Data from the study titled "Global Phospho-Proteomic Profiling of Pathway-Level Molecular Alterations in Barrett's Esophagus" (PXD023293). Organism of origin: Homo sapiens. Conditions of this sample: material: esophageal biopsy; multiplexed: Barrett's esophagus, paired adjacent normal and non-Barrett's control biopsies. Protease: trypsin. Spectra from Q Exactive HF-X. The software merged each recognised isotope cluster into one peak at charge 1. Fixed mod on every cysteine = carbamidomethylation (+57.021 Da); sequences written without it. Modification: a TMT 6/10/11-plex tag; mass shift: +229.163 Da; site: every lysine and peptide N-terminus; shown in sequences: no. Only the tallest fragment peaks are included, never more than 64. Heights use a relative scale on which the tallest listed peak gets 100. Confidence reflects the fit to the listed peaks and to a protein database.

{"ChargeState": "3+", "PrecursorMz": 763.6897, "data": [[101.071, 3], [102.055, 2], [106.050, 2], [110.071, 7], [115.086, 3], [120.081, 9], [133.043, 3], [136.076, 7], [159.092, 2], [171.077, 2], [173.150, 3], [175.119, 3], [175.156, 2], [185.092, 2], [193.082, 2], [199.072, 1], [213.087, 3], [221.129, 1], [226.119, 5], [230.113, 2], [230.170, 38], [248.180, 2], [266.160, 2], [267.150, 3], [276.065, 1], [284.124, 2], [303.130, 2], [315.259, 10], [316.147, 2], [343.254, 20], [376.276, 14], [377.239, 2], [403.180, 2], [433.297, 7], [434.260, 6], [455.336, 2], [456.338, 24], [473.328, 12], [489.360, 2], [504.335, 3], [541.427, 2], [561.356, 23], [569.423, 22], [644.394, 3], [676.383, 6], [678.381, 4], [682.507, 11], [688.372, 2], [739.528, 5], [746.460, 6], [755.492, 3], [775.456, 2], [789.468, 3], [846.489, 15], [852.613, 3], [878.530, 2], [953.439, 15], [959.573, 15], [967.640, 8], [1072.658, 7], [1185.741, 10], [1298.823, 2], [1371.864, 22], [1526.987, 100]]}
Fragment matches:
* 106.050 = y(1) +S
* 193.082 = y(2) +S
* 377.239 = b(1) +F
* 434.260 = b(2) +G
* 678.381 = b(4) +PF
* 953.439 = b(6) +CD
* 303.130 = y(3)-18
* 101.071 = immonium Q
* 120.081 = immonium F
* 133.043 = immonium C(cam)
* 230.170 = tag ion
Call: FGPFCDPQSTDVISSTQSS, fairly confident
Modifications: only the fixed ones
Molecular formula: C95[13C]4H150N23[15N]O36S
Theoretical neutral mass: 2288.0470 Da
Source protein: Activating transcription factor 7-interacting protein 1 (ATF7IP, Q6VMQ6)
Measured neutral mass: 2288.047 Da
Order not shown by the fragments: P3-F4, C5-D6, P7-Q17